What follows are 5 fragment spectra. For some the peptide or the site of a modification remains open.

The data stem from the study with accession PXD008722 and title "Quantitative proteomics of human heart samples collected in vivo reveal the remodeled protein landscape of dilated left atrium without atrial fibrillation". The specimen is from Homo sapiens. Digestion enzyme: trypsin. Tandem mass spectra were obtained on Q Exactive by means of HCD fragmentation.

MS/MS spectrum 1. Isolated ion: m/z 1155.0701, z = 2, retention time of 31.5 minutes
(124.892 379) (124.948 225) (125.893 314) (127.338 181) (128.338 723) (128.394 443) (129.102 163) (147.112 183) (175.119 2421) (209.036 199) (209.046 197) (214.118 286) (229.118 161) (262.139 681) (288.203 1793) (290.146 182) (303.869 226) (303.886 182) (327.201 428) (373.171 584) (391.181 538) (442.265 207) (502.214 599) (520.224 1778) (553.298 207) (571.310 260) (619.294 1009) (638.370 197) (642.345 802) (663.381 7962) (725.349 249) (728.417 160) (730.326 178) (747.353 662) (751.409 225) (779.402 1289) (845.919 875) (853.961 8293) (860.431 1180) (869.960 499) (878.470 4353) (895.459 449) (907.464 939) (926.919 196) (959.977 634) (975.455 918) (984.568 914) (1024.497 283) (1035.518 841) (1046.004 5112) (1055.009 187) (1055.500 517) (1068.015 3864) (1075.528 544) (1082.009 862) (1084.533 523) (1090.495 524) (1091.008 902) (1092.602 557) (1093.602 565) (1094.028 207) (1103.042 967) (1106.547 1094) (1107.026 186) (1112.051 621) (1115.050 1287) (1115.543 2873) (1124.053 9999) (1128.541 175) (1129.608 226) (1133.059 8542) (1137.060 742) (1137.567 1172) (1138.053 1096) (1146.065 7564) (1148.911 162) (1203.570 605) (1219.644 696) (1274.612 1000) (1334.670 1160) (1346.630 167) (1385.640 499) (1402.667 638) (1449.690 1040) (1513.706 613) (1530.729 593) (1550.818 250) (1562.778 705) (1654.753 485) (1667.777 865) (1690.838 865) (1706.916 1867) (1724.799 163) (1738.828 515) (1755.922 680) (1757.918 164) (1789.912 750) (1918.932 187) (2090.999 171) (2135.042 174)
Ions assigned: 129.102: y1-H2O, 147.112: y1, 262.139: y2, 373.171: y3-H2O, 391.181: y3, 442.265: b4, 502.214: y4-H2O, 520.224: y4, 553.298: b5-H2O, 571.310: b5, 619.294: y5, 642.345: b6, 725.349: b13(2+), 730.326: y6-NH3, 747.353: y6, 751.409: a7, 779.402: b7, 845.919: b15(2+), 860.431: y7, 895.459: b16(2+), 907.464: b8, 959.977: b17(2+), 975.455: y8, 1024.497: b18(2+), 1035.518: b9, 1055.500: y18(2+), 1082.009: b19(2+), 1090.495: y9, 1091.008: y19(2+), 1106.547: b10, 1146.065: precursor-H2O(2+), 1203.570: y10, 1219.644: b11, 1274.612: y11, 1334.670: b12, 1385.640: y12-NH3, 1402.667: y12, 1449.690: b13, 1513.706: y13-NH3, 1530.729: y13, 1562.778: b14, 1667.777: y14, 1690.838: b15, 1738.828: y15, 1789.912: b16, 1918.932: b17
Likeliest peptide: KALQ(+0.98)EAHQQALDDLQVEEDK
Certainty: very likely
Other contenders: none found

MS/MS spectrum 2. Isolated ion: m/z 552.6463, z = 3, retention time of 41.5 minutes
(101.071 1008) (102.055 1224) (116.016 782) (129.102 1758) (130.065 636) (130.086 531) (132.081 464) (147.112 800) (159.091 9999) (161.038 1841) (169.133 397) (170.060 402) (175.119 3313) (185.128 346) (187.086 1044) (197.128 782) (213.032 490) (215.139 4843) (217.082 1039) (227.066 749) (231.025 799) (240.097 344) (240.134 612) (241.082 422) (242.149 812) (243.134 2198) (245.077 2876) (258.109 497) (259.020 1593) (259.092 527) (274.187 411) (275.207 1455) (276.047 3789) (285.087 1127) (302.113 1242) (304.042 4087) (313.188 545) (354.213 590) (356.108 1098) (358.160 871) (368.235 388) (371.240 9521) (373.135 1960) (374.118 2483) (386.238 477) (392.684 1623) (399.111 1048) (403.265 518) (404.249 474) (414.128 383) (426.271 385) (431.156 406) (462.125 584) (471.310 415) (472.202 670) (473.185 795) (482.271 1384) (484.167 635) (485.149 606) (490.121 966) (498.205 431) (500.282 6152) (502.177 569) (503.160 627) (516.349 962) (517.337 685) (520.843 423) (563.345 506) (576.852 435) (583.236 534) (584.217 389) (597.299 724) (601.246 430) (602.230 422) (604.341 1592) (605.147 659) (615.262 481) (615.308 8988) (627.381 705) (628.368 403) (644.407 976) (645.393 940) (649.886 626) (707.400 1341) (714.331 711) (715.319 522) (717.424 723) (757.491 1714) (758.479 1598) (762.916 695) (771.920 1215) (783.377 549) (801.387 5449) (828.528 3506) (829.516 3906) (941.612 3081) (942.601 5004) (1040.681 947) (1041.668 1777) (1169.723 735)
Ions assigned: 101.071: immonium Q, 102.055: immonium E, 129.102: y1-H2O, 130.086: y1-NH3, 147.112: y1, 215.139: a2, 243.134: b2, 275.207: y2, 313.188: internal-ALQ, 356.108: internal-EDE-H2O, 358.160: b3, 374.118: internal-EDE, 386.238: y3-NH3, 403.265: y3, 426.271: internal-LALQ, 471.310: y8(2+), 473.185: internal-DEQ(+0.98)V, 503.160: internal-EDEQ(+0.98), 516.349: y4, 520.843: y9(2+), 576.852: y10-NH3(2+), 627.381: y5-NH3, 644.407: y5, 649.886: y11(2+), 707.400: y12(2+), 715.319: b6, 757.491: y6, 762.916: y13-H2O(2+), 771.920: y13(2+), 828.528: y7, 941.612: y8, 1040.681: y9, 1169.723: y10
Likeliest peptide: IEDEQ(+0.98)VLALQLQKK
Certainty: likely
Other contenders: IEDEQVLALQLQ(+0.98)KK (long shot); IEDEQVLALQ(+0.98)LQKK (long shot)
The site of the modification is ambiguous.

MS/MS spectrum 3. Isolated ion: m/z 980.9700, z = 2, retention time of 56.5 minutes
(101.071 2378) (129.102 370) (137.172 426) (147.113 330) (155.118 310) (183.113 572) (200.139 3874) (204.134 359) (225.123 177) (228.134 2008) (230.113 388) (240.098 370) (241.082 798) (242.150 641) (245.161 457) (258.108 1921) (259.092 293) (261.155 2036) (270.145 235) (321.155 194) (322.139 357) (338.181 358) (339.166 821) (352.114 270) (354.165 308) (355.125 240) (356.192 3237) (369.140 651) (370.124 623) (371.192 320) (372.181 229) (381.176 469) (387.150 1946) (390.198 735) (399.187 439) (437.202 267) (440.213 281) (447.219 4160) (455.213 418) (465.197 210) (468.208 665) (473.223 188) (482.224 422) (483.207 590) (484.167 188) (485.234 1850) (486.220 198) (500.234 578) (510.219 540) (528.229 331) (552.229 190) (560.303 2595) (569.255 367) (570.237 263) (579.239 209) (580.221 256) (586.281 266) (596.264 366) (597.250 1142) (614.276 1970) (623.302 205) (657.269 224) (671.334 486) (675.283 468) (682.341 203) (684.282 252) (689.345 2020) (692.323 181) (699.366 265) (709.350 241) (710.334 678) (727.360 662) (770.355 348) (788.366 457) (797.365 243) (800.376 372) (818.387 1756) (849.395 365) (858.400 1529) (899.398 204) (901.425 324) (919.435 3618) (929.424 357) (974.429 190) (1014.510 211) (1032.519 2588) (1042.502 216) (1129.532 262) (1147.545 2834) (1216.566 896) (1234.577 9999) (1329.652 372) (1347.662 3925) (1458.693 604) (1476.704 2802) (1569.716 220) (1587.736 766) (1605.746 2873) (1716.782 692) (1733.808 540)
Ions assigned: 101.071: immonium Q, 129.102: y1-H2O, 147.113: y1, 200.139: a2, 204.134: y2, 228.134: b2, 230.113: internal-QE-CO, 240.098: internal-QE-H2O, 241.082: internal-EE-H2O, 242.150: internal-LQ, 258.108: internal-QE, 259.092: internal-EE, 261.155: y3, 338.181: b3-H2O, 339.166: b3-NH3, 356.192: b3, 369.140: internal-QEE-H2O, 371.192: internal-LQE, 387.150: internal-QEE, 390.198: y4, 447.219: y5, 468.208: b4-NH3, 473.223: internal-LTEQ(+0.98), 485.234: b4, 500.234: internal-LQEE, 560.303: y6, 586.281: a5, 596.264: b5-H2O, 597.250: b5-NH3, 614.276: b5, 671.334: y7-H2O, 689.345: y7, 699.366: a6, 709.350: b6-H2O, 710.334: b6-NH3, 727.360: b6, 797.365: b7-NH3, 800.376: y8-H2O, 818.387: y8, 858.400: y16-H2O(2+), 901.425: y9-H2O, 919.435: y9, 929.424: b8, 1014.510: y10-H2O, 1032.519: y10, 1042.502: b9, 1129.532: y11-H2O, 1147.545: y11, 1216.566: y12-H2O, 1234.577: y12, 1329.652: y13-H2O, 1347.662: y13, 1458.693: y14-H2O, 1476.704: y14, 1587.736: y15-H2O, 1605.746: y15, 1716.782: y16-NH3, 1733.808: y16
Likeliest peptide: NLQEEISDLTEQ(+0.98)LGEGGK
Certainty: near certain
Other contenders: none found

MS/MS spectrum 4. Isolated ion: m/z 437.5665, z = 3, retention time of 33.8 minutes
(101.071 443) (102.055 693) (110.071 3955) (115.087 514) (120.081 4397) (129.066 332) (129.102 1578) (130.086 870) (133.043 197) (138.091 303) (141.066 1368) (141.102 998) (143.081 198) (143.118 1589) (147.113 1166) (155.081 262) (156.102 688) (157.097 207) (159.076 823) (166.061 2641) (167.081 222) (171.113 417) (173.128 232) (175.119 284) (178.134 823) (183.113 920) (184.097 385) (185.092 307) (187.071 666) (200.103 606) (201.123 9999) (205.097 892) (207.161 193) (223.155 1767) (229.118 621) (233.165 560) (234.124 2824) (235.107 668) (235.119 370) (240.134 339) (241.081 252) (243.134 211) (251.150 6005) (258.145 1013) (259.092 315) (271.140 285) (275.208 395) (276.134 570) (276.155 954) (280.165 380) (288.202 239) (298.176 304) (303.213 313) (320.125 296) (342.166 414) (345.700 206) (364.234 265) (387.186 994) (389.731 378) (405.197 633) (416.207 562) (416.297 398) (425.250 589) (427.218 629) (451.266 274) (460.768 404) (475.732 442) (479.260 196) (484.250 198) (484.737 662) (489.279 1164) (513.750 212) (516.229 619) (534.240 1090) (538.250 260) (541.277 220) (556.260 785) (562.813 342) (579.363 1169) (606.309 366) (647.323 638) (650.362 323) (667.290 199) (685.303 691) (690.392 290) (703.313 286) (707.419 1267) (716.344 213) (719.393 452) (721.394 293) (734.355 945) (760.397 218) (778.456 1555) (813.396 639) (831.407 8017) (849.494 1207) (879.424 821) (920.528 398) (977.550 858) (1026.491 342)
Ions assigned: 101.071: immonium Q, 120.081: immonium F, 129.102: y1-H2O, 130.086: y1-NH3, 147.113: y1, 159.076: a2, 187.071: b2, 200.103: internal-GAA, 271.140: internal-AAQ, 276.134: internal-FGA, 303.213: y2, 320.125: internal-DFG, 345.700: y5-NH3(2+), 389.731: y6(2+), 416.297: y3, 425.250: y7(2+), 460.768: y8(2+), 489.279: y9(2+), 562.813: y10(2+), 579.363: y4, 690.392: y5-NH3, 707.419: y5, 778.456: y6, 849.494: y7, 920.528: y8, 977.550: y9
Likeliest peptide: ADFGAAAQYLRK
Certainty: near certain
Other contenders: none found

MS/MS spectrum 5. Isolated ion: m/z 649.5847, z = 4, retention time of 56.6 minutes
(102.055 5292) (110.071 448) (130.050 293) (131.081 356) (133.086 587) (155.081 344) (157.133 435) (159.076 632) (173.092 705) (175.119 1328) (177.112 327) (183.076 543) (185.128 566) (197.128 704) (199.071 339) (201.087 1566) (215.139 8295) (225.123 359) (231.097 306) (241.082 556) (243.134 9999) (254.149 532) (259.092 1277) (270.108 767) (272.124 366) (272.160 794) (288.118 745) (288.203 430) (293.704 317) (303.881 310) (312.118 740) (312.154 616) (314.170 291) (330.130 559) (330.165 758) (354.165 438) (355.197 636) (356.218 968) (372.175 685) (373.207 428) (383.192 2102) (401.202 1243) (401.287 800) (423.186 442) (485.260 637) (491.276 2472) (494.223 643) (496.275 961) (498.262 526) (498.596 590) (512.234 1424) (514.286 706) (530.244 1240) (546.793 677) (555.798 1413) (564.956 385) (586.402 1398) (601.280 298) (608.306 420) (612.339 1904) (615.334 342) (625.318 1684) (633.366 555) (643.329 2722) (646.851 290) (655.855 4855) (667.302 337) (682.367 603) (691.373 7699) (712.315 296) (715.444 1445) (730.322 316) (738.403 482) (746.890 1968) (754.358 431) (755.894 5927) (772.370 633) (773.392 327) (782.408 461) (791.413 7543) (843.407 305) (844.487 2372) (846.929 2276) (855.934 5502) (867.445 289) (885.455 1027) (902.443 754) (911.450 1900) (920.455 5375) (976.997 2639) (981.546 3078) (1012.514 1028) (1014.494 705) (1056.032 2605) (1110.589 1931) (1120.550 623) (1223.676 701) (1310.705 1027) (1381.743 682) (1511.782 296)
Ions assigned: 102.055: immonium E, 110.071: immonium H, 131.081: internal-SA-CO, 157.133: internal-AL-CO, 159.076: internal-SA, 173.092: internal-EA-CO, 175.119: y1, 183.076: internal-EA-H2O, 185.128: internal-AL, 201.087: internal-EA, 215.139: a2, 225.123: b2-H2O, 231.097: internal-EE-CO, 241.082: internal-EE-H2O, 243.134: b2, 254.149: internal-SAL-H2O, 259.092: internal-EE, 270.108: internal-Q(+0.98)SA-H2O, 272.124: internal-AEA, 272.160: internal-SAL, 288.118: internal-Q(+0.98)SA, 288.203: y2, 293.704: y5(2+), 312.118: internal-EEA-H2O, 312.154: internal-LQ(+0.98)S-H2O, 314.170: internal-ALE, 330.130: internal-EEA, 330.165: internal-LQ(+0.98)S, 354.165: internal-ELQ(+0.98)-H2O, 356.218: b3, 372.175: internal-ELQ(+0.98), 401.202: internal-LQ(+0.98)SA, 401.287: y3, 485.260: b4, 491.276: y8(2+), 546.793: y9-H2O(2+), 555.798: y9(2+), 586.402: y5, 612.339: y10(2+), 615.334: a6, 625.318: b6-H2O, 643.329: b6, 646.851: y11-H2O(2+), 655.855: y11(2+), 682.367: y12-H2O(2+), 691.373: y12(2+), 715.444: y6, 738.403: b7-H2O, 746.890: y13-H2O(2+), 755.894: y13(2+), 782.408: y14-H2O(2+), 791.413: y14(2+), 844.487: y7, 846.929: y15-H2O(2+), 855.934: y15(2+), 867.445: b8-H2O, 885.455: b8, 911.450: y16-H2O(2+), 920.455: y16(2+), 976.997: y17(2+), 981.546: y8, 1012.514: y18(2+), 1014.494: b9, 1056.032: y19(2+), 1110.589: y9, 1120.550: y20(2+), 1223.676: y10, 1310.705: y11, 1381.743: y12
Likeliest peptide: LELQ(+0.98)SALEEAEASLEHEEGKILR
Certainty: near certain
Other contenders: none found